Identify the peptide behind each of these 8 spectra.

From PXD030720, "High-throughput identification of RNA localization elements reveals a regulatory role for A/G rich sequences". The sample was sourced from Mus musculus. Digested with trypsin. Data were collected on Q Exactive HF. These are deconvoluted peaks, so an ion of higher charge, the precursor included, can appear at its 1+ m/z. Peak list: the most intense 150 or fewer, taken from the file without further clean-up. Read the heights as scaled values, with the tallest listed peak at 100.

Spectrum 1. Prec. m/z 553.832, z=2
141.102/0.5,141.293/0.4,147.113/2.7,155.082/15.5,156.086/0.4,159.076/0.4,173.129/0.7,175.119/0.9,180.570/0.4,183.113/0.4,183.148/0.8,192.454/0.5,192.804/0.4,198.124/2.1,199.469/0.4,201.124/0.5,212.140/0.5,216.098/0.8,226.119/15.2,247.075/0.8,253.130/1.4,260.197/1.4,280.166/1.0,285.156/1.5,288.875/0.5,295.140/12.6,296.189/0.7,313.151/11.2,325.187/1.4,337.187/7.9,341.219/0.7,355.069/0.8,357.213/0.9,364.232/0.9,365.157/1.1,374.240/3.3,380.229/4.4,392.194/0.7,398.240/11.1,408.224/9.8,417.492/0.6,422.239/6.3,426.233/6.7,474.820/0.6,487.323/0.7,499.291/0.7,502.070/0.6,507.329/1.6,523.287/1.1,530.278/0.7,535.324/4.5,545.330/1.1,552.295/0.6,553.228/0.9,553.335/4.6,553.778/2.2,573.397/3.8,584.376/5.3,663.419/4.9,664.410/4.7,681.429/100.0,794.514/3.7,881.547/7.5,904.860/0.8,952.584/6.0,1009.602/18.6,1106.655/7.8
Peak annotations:
y1 +K 147.113
y2 +L 260.197
y3 +N 374.240
y4 +L 487.323
y5 +P 584.376
y6 +P 681.429
y6++ 341.219
y7 +L 794.514
y8 +S 881.547
y9 +A 952.584
y10 +G 1009.602
b2 +PG 155.082
b3 +A 226.119
b4 +S 313.151
b5 +L 426.233
b6 +P 523.287
y3-NH3 357.213
b4-H2O 295.140
b5-H2O 408.224
a3 198.124
a4 285.156
a5 398.240
precursor 1106.655
int. AS 159.076
int. SL-CO 173.129
int. SL-H2O 183.113
int. SL 201.124
int. GAS 216.098
int. PLN 325.187
int. PPLN 422.239
int. PPLNL 535.324
b2 isotope 156.086
Likeliest peptide: PGASLPPLNLK - probable, 90%
Intensity explained: 83%

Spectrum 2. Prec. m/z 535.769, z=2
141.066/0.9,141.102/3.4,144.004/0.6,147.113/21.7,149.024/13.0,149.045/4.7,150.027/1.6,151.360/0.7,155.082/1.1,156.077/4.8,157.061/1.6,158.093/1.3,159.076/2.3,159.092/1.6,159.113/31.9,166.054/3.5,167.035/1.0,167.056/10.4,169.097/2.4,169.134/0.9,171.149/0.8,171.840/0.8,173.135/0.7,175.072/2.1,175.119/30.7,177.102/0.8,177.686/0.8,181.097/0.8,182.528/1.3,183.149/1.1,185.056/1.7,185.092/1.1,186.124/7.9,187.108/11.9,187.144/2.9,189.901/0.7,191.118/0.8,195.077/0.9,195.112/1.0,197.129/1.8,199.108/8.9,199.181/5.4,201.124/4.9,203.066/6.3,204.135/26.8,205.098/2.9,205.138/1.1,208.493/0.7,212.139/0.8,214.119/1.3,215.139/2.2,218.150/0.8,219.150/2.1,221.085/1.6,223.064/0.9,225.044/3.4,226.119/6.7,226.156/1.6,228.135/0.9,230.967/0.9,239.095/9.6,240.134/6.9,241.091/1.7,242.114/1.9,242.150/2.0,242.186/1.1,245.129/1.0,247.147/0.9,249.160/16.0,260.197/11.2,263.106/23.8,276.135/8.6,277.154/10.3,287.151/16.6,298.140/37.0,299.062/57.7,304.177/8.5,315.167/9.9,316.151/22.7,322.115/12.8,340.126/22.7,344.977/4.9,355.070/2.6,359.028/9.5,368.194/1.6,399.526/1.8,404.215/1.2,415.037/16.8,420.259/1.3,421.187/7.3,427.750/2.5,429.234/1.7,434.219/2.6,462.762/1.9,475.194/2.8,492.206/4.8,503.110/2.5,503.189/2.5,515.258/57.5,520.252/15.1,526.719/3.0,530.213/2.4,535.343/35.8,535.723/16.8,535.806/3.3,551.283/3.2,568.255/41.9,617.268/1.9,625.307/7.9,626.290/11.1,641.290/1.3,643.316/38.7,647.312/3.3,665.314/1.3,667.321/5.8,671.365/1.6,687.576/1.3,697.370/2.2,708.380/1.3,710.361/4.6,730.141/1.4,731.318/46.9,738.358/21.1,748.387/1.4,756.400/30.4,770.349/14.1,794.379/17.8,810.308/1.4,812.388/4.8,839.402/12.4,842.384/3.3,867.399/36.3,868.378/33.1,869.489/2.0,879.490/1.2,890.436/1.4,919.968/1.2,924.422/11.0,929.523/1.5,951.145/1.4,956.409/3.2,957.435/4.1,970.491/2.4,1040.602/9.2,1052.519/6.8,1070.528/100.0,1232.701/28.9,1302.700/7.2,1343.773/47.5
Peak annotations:
y1 +K 147.113
y2 +G 204.135
y4 +AE 404.215
y5 +F 551.283
b2 +FR 304.177
b4 +TD 520.252
b5 +F 667.321
b6 +A 738.358
b7 +E 867.399
b8 +G 924.422
y2-H2O 186.124
y2-NH3 187.108
y3-H2O 315.167
y3-NH3 316.151
b2-NH3 287.151
a6 710.361
a7 839.402
precursor 1070.528
y2 isotope 205.138
Likeliest peptide: FRTDFAEGK - secure, 99%
Intensity explained: 25%

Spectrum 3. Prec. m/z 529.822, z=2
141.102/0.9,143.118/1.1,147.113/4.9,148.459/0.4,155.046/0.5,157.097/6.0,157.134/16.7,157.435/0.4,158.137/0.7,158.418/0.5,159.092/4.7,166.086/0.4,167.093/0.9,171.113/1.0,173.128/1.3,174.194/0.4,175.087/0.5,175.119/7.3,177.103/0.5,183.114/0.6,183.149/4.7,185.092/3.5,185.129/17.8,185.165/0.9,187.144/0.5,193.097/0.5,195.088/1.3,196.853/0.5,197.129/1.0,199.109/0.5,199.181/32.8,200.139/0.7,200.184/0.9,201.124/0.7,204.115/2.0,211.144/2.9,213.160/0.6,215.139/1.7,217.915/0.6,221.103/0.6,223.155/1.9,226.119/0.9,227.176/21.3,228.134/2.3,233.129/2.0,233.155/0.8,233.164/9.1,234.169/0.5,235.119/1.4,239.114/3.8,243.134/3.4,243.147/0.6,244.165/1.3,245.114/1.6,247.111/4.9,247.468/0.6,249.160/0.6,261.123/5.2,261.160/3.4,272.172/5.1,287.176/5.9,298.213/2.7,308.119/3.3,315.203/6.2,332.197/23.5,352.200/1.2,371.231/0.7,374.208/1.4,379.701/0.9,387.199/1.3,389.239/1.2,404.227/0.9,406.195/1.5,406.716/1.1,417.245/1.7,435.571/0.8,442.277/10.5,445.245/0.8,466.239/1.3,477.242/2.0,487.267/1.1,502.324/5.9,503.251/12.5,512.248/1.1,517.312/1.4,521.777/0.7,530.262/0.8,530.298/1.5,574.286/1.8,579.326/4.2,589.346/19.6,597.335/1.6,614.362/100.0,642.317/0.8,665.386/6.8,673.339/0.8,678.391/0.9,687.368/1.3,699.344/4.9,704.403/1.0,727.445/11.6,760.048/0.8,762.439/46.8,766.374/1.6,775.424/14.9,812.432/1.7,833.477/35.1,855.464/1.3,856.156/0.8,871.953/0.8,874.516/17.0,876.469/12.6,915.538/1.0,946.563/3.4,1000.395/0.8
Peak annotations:
y1 +R 175.119
y3 +TQ 404.227
y4 +L 517.312
y5 +P 614.362
y6 +I 727.445
y7 +F 874.516
b2 +AL 185.129
b3 +F 332.197
y3-NH3 387.199
y5-NH3 597.335
a2 157.134
a2 isotope 158.137
Likeliest peptide: ALFIPLTQR - secure, 99%
Intensity explained: 34%

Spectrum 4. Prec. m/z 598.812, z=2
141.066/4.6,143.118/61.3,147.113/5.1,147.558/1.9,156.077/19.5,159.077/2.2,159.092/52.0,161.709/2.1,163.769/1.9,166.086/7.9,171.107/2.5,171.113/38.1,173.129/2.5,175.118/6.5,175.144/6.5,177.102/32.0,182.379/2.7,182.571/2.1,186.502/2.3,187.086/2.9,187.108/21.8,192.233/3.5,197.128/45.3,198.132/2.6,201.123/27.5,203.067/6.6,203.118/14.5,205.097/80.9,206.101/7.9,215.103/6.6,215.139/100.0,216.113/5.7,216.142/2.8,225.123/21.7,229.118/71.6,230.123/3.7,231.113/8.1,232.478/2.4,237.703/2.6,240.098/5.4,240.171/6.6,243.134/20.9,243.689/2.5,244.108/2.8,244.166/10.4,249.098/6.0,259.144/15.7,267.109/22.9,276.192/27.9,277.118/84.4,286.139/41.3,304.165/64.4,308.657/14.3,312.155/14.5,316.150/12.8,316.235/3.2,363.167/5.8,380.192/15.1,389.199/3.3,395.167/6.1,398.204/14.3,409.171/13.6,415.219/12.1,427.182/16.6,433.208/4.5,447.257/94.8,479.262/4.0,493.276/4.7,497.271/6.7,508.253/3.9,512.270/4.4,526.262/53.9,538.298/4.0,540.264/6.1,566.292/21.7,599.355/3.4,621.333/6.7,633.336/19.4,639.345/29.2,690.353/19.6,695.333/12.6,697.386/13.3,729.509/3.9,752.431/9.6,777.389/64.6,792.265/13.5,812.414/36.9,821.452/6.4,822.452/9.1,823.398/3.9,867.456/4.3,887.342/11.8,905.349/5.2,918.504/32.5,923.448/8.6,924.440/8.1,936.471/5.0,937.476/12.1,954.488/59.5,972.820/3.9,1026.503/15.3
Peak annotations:
y3 +EQI 389.199
y4 +H 526.262
y5 +I 639.345
y6 +I 752.431
y7 +D 867.456
y8 +S 954.488
b2 +EL 243.134
y4-H2O 508.253
y5-H2O 621.333
y8-H2O 936.471
b2-H2O 225.123
b3-H2O 312.155
b4-H2O 427.182
b5-H2O 540.264
a2 215.139
int. LSD 316.150
int. IHE 380.192
int. HEQ 395.167
int. DIIH 479.262
int. IIHE 493.276
a2 isotope 216.142
Likeliest peptide: ELSDIIHEQI - probable, 95%
Intensity explained: 23%

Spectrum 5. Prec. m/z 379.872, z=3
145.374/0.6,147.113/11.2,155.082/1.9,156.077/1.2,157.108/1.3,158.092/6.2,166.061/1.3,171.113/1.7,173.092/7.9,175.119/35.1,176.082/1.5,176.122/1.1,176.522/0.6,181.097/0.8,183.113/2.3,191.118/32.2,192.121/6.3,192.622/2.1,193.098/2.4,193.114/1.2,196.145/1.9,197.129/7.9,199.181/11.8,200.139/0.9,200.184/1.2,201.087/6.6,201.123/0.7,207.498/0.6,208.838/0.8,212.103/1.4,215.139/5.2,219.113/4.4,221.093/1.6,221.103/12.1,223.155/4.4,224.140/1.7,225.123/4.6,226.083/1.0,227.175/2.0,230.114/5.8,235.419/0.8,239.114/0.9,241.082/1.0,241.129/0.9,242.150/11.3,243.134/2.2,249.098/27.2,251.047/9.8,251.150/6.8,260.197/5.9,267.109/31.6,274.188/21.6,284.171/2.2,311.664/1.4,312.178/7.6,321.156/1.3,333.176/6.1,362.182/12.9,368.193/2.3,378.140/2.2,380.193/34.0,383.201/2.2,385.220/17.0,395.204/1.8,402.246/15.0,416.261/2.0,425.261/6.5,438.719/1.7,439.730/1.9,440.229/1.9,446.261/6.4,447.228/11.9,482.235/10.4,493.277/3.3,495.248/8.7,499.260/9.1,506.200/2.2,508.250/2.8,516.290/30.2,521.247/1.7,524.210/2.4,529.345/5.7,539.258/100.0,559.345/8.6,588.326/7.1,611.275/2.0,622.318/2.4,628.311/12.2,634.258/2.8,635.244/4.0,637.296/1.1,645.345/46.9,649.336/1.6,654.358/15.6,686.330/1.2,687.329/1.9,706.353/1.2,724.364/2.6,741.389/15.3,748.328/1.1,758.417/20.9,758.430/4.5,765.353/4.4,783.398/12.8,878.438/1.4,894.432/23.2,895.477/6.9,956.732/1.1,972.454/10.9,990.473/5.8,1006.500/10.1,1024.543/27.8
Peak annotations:
y1 +R 175.119
y2 +V 274.188
y3 +Q 402.246
y4 +N 516.290
y6 +LE 758.417
y7 +H 895.477
b2 +LE 243.134
b4 +HL 493.277
b5 +E 622.318
b5++ 311.664
y1-H2O 157.108
y1-NH3 158.092
y3-NH3 385.220
y3-NH3++ 193.114
y4-NH3 499.260
y5-NH3 628.311
y6-NH3 741.389
y7-NH3++ 439.730
y8-H2O 1006.500
b2-H2O 225.123
b3-H2O 362.182
a2 215.139
int. EHL 380.193
y1 isotope 176.122
y7-NH3++ isotope 440.229
Likeliest peptide: LEHLENQVR - secure, 99%
Intensity explained: 31%

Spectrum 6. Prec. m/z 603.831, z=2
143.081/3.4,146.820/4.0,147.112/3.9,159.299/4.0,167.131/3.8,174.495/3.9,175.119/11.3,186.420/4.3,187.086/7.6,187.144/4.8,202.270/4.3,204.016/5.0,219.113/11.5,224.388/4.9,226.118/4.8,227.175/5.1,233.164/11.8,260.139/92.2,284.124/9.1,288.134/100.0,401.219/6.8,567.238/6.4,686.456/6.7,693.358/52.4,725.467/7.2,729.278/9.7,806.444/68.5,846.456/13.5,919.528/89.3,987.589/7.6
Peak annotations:
y1 +K 147.112
y6 693.358
y7 +L 806.444
y8 +L 919.528
b2 +TW 288.134
b3 +L 401.219
a2 260.139
int. LL 227.175
Likeliest peptide: TWLLSMIQSK - probable, 90%
Intensity explained: 74%

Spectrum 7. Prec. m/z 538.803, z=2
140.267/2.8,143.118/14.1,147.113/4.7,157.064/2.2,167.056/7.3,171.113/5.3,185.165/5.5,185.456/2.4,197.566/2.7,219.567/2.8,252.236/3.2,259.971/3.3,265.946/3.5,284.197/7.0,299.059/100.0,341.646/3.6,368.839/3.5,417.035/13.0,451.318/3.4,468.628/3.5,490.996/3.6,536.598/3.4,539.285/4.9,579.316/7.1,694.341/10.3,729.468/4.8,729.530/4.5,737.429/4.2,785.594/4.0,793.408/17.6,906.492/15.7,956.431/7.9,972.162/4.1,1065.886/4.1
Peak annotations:
y1 +K 147.113
y5 579.316
y6 +D 694.341
y7 +V 793.408
y8 +L 906.492
b2 +VA 171.113
b3 +L 284.197
a2 143.118
Likeliest peptide: VALVDFLDGK - secure, 99%
Intensity explained: 28%

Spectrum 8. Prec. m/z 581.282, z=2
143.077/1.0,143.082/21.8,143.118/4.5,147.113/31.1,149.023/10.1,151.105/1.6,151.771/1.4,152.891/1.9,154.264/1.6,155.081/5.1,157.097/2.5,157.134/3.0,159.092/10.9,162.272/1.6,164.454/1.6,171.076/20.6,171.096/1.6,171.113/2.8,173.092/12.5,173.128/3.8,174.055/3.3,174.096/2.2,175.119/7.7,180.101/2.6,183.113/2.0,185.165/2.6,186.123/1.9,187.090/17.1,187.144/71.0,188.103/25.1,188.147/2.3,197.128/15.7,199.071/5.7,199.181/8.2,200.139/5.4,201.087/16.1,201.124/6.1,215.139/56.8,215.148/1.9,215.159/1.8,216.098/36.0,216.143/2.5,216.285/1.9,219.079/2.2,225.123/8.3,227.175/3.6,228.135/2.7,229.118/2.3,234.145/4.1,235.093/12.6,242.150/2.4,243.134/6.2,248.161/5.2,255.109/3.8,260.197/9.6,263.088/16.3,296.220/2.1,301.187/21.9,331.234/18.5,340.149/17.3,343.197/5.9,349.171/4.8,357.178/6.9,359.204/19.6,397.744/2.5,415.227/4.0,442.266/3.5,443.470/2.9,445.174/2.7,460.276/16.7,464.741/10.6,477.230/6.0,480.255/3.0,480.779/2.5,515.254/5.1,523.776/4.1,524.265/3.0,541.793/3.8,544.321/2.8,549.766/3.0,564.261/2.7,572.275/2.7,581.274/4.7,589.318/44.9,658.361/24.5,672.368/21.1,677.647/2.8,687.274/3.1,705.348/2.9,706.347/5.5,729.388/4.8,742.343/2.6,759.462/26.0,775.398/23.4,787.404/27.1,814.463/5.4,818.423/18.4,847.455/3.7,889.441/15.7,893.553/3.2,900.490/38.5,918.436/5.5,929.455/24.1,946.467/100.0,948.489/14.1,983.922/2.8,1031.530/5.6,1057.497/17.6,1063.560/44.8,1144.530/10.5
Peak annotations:
y1 +K 147.113
y2 +L 260.197
y3 +A 331.234
y4 +E 460.276
y5 +E 589.318
y6 +W 775.398
y7 +N 889.441
y8 +G 946.467
b2 +NT 216.098
y4-H2O 442.266
y9-H2O++ 515.254
b2-NH3 199.071
b3-H2O 255.109
a2 188.103
precursor-H2O++ 572.275
int. WEE 445.174
W immonium 159.092
Likeliest peptide: NTGNWEEALK - secure, 99%
Intensity explained: 30%